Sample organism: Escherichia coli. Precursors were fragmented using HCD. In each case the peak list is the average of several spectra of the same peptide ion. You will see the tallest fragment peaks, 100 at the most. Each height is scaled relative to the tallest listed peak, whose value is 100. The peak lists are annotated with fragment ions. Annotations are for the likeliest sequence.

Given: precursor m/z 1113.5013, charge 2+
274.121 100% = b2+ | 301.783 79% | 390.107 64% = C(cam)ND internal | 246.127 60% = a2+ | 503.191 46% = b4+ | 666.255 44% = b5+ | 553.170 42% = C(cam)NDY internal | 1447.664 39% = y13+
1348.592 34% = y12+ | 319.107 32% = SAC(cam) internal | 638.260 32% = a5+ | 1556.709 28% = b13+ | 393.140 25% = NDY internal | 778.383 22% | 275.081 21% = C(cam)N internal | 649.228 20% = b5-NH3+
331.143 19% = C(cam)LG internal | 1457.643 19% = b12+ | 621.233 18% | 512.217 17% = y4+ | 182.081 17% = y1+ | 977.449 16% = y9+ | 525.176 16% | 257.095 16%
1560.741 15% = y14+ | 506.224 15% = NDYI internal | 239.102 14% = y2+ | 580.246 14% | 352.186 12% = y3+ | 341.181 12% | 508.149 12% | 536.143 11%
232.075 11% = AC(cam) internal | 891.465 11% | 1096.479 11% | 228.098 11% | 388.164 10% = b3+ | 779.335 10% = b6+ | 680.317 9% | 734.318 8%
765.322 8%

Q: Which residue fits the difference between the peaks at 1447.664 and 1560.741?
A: Taking the difference yields 113.077, in agreement with leucine or isoleucine (L/I), residue mass 113.084.

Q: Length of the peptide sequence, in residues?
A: It contains 19 residues.

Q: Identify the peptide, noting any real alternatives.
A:
1. IC(cam)NDYIVNEQHAVSAC(cam)LGY - secure, 99%

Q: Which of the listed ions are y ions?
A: y1, y2, y3, y4, y9, y12, y13 and y14.